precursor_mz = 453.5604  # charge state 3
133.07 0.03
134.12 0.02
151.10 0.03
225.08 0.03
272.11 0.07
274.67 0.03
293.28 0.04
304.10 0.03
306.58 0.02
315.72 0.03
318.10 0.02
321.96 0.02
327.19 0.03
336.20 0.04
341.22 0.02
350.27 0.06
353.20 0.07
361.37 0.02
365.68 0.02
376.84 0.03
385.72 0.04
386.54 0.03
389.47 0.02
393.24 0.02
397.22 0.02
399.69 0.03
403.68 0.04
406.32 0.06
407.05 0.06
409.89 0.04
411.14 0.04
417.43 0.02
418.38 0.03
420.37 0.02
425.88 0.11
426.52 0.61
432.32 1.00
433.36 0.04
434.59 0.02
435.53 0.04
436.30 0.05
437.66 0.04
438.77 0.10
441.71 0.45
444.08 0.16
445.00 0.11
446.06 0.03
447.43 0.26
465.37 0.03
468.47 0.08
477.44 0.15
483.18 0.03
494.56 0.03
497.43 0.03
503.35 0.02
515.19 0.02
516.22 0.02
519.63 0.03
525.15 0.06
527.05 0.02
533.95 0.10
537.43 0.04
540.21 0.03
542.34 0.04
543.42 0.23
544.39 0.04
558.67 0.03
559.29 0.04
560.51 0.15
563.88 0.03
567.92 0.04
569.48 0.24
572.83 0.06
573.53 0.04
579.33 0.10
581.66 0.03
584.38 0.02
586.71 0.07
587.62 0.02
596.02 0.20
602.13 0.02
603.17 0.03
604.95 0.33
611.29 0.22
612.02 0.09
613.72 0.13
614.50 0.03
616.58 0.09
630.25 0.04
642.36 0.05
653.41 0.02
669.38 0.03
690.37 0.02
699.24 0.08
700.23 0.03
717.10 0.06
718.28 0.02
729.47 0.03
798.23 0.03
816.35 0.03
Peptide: HSEEM(ox)SVHIAAK(+4), probability 0.99
Mods: oxidation on M5 and a SILAC label on K12 | Chemical formula: C56H87[2H]4N17O20S | Monoisotopic mass: 1357.6598 Da | Protein match: Multifunctional protein URA2 (URA2, P07259) | Protein positions: 2012-2023 | Protein's organism: Saccharomyces cerevisiae | Order not fixed by the main ion series: none
Assigned peaks: y1 151.10, y3 293.28, y4 406.32, y5 543.42, y6 642.36, y7 729.47, y8++ 438.77, y11++ 611.29, b2 225.08, b4 483.18, b5 630.25, b7 816.35, b8++ 477.44, b9++ 533.95, b10++ 569.48, b11++ 604.95, b6-H2O 699.24, b10-H2O++ 560.51, b11-H2O++ 596.02, y5 isotope 544.39, b6-H2O isotope 700.23

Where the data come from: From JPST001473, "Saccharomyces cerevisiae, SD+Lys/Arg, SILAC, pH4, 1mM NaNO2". The specimen is from Saccharomyces cerevisiae. Sample conditions: material: whole cells; medium: SD medium pH 4.0 with arginine and lysine; time: 1 h; extract: SDS-PAGE gel slice, trypsin digest; silac mix: light untreated control and heavy 1 mM NaNO2. Proteins were digested with trypsin. Acquired on LTQ Orbitrap with CID. MS2 resolution: low (0.5 m/z tolerance).